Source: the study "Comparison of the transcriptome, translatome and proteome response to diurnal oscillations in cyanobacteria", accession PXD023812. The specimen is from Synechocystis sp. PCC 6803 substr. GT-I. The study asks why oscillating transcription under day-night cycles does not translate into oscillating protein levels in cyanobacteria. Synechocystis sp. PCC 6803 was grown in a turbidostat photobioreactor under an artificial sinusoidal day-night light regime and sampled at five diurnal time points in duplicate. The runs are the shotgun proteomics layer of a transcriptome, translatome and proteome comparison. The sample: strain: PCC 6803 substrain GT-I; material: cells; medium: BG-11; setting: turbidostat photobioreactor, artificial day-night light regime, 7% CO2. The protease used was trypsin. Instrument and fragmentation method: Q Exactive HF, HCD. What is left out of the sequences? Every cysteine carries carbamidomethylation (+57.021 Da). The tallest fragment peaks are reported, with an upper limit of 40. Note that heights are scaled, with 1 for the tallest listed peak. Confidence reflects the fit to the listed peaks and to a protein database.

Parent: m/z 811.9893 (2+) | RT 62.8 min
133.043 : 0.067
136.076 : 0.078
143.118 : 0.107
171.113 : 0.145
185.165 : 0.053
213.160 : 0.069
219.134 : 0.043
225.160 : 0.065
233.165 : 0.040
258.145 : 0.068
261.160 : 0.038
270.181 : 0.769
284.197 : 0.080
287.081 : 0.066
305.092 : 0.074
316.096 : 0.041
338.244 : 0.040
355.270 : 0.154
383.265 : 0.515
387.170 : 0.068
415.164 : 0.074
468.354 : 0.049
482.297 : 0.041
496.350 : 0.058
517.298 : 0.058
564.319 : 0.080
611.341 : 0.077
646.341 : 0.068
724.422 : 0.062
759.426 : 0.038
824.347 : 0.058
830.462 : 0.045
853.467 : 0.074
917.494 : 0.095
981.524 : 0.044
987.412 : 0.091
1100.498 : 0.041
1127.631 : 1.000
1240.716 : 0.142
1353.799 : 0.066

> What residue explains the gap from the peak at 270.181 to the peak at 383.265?
The spacing of 113.084 matches leucine or isoleucine (L/I), whose residue mass is 113.084.

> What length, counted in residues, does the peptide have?
Peptide length = 15 residues.

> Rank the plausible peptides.
GIVIIPLSAIELEQK (confidence 99%)

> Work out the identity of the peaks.
143.118 a2
171.113 b2
185.165 internal-IV-CO
213.160 internal-IV
258.145 y2-NH3
270.181 b3
355.270 a4
383.265 b4
468.354 a5
482.297 internal-PLSAI
496.350 b5
517.298 y4
564.319 y10²⁺
611.341 internal-PLSAIE
646.341 y5
759.426 y6
830.462 y7
917.494 y8
1127.631 y10
1240.716 y11
1353.799 y12

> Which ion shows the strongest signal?
The ion y10 gives the peak at m/z 1127.631; it corresponds to the last 10 residues (PLSAIELEQK), charge 1+.

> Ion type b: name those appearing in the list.
b2, b3, b4 and b5.